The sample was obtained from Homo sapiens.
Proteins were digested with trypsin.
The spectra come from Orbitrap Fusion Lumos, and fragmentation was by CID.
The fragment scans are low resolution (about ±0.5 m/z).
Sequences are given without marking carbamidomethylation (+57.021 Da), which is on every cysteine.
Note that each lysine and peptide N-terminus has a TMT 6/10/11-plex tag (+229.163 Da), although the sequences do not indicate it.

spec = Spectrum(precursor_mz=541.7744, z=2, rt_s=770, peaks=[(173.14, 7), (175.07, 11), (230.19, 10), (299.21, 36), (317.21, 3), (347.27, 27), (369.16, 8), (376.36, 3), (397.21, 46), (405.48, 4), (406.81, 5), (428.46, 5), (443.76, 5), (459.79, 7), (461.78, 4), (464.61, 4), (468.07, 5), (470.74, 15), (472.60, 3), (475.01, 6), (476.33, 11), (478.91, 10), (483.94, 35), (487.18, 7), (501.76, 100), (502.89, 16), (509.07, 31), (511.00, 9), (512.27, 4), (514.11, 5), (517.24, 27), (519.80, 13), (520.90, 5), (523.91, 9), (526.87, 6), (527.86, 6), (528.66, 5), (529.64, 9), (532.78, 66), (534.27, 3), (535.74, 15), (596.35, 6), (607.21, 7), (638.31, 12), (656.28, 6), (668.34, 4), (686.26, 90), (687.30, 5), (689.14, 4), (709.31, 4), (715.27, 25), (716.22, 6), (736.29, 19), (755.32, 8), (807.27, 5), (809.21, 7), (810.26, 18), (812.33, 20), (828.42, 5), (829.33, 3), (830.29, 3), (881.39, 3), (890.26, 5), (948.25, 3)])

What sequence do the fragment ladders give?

The precursor is at m/z 541.7744, its charge is 2+, and its neutral mass is 1081.534 Da.

y ladder (C-terminus first), start = water + proton (19.018):
y1 175.07: +156.05 = R
y3 347.27: +172.20 = a mass that would fit A + T, or D + G
y4 476.33: +129.06 = E
y6 686.26: +209.93 = a mass that would fit L/I + P
What remains between the final y ion and the whole peptide (MH+)? 396.28 = an unresolved gap

Reading from the N-terminal end, the b series starts at a proton (1.007):
b? 397.21: +396.20 = an unresolved gap
b? 607.21: +210.00 = a mass that would fit L/I + P
b? 736.29: +129.08 = E
b? 807.27: +70.98 = A
Between the last b ion and the whole peptide (MH+ - H2O): 257.26 = a mass that would fit A + W, or C(+57.02) + P, or E + Q, or R + T

From b 807.27, y 175.07 and the neutral mass: 101.21 = T

Together the steps give <396.20><210.00>EATR, with each open stretch written as its mass.

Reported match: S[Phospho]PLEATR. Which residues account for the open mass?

The gap of 396.20 is [TMT6plex]-S[Phospho], calculated 396.161.
The gap of 210.00 is PL, calculated 210.137.
The peptide's calculated mass is 1081.537 Da.

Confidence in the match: 0.95
Annotation: y1 at 175.07; y3 at 347.27; a1 at 369.16; b1 at 397.21; y4 at 476.33; prec-H2O^2 at 532.78; b3 at 607.21; b4-H3PO4 at 638.31; y6-H2O at 668.34; y6 at 686.26; y6 13C at 687.30; b5-H3PO4 at 709.31; b4 at 736.29; b5 at 807.27; b6-H3PO4 at 810.26